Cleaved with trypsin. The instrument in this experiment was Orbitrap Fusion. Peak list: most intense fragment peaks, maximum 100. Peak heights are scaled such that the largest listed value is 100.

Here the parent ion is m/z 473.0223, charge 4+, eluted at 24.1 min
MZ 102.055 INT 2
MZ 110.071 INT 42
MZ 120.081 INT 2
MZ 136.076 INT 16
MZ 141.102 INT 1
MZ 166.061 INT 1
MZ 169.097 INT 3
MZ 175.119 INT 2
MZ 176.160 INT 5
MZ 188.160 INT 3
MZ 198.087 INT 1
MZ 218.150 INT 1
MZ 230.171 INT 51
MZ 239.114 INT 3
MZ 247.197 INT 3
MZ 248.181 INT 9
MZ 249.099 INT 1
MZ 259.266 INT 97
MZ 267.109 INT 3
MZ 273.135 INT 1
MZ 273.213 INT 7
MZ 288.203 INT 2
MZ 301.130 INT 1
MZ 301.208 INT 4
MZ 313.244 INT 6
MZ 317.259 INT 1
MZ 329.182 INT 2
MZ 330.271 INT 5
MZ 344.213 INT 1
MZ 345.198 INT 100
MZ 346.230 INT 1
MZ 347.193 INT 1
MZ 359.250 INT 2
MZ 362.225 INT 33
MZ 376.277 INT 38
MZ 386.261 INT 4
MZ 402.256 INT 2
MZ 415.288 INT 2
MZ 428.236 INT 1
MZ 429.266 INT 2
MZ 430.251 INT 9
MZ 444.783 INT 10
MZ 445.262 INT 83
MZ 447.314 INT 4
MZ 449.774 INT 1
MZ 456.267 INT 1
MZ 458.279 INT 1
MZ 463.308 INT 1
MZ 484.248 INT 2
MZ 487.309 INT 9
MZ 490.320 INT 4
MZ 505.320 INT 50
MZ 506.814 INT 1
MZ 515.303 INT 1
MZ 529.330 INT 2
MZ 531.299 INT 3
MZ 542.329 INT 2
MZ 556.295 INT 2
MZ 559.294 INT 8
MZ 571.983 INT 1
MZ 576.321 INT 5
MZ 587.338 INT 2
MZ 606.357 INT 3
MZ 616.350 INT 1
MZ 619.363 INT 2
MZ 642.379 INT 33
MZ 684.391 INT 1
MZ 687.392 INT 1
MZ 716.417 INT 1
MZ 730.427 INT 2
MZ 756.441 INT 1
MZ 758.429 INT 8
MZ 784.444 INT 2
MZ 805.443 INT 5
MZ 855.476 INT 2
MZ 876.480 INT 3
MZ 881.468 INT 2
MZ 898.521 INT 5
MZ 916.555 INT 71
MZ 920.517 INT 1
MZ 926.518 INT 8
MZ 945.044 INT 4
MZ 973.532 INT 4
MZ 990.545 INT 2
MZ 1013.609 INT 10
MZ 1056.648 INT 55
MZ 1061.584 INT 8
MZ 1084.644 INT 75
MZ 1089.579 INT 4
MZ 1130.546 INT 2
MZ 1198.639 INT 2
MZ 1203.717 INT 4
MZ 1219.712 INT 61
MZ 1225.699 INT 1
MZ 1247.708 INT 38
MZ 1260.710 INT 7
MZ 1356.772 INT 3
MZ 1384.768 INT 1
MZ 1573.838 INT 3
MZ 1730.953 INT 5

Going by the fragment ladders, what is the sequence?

The 4+ precursor at m/z 473.0223 corresponds to a neutral mass of 1888.060 Da.

y series (read from the C-terminus; start 19.018, water plus a proton):
y1 376.277: +357.259 = K(+229.16)
y2 505.320: +129.043 = E
y3 642.379: +137.059 = H
y4 805.443: +163.064 = Y
y5 876.480: +71.037 = A
y6 973.532: +97.052 = P
MH+ - last y ion: 915.54 = an open gap

b ions, from the N-terminus, starting at a proton (1.007):
b1 301.208: +300.201 = A with the terminal +229.16
b2 430.251: +129.043 = E
b3 559.294: +129.043 = E
b4 916.555: +357.261 = K(+229.16)
b5 1013.609: +97.054 = P
b6 1084.644: +71.035 = A
b7 1247.708: +163.064 = Y
b8 1384.768: +137.060 = H
The last b ion falls 486.29 short of MH+ minus water, which corresponds to possibly E + K(+229.16) (order not shown)

The peptide comes out as (tmt)-AEEK(tmt)PAYHEK(tmt), calculated mass 1888.066 Da.

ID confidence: confident
Peaks accounted for: 102.055 [Imm-E] | 110.071 [Imm-H] | 136.076 [Imm-Y] | 230.171 [tag ion] | 273.213 [a1] | 301.208 [b1] | 359.250 [y1-NH3] | 376.277 [y1] | 402.256 [a2] | 430.251 [b2] | 449.774 [b4-H2O++] | 487.309 [y2-H2O] | 505.320 [y2] | 531.299 [a3] | 559.294 [b3] | 616.350 [internal-EEK(tmt)] | 642.379 [y3] | 730.427 [y8++] | 805.443 [y4] | 876.480 [y5] | 916.555 [b4] | 945.044 [parent++] | 973.532 [y6] | 1013.609 [b5] | 1056.648 [a6] | 1084.644 [b6] | 1219.712 [a7] | 1247.708 [b7] | 1356.772 [a8] | 1384.768 [b8]